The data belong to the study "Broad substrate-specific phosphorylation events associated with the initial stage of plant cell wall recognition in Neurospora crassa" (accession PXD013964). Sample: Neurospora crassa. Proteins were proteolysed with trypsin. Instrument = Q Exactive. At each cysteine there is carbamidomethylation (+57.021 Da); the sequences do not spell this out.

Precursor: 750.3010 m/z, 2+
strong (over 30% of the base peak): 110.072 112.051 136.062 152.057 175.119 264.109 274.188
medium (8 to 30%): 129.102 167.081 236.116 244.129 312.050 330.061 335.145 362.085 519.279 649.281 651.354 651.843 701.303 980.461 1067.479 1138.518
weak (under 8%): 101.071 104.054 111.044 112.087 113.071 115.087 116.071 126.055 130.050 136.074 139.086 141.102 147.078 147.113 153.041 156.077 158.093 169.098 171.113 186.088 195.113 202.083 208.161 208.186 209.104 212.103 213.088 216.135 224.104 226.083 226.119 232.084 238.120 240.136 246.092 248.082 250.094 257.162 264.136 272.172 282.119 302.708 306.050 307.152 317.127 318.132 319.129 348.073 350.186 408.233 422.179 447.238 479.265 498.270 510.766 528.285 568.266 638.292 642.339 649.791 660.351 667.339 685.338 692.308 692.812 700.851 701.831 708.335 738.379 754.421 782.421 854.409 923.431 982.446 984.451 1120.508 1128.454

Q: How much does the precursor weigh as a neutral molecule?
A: Neutral mass: 1498.587 Da; formula: (m/z − 1.00728) × 2.

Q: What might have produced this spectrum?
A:
1) S[+79.9663]GHASGNTSMTDVR (prob. 99%)

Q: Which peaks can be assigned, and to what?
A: 175.12 -> y1, 274.19 -> y2, 708.34 -> y6, 923.43 -> y8, 1067.48 -> y10, 1138.52 -> y11, 638.29 -> y12 2+, 362.09 -> b3, 158.09 -> y1-NH3, 257.16 -> y2-NH3, 1120.51 -> y11-H2O, 264.11 -> b3-H3PO4, 335.15 -> b4-H3PO4, 422.18 -> b5-H3PO4, 104.05 -> immonium M, 110.07 -> immonium H, 112.09 -> immonium R-NH3

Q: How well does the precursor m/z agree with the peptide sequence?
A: Computed m/z 750.3009, giving +0.2 ppm error.

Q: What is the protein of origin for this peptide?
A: Life-span regulatory factor domain-containing protein (NCU06203, Q7SBC0), residues 8 to 21.

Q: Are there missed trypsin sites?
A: There are none.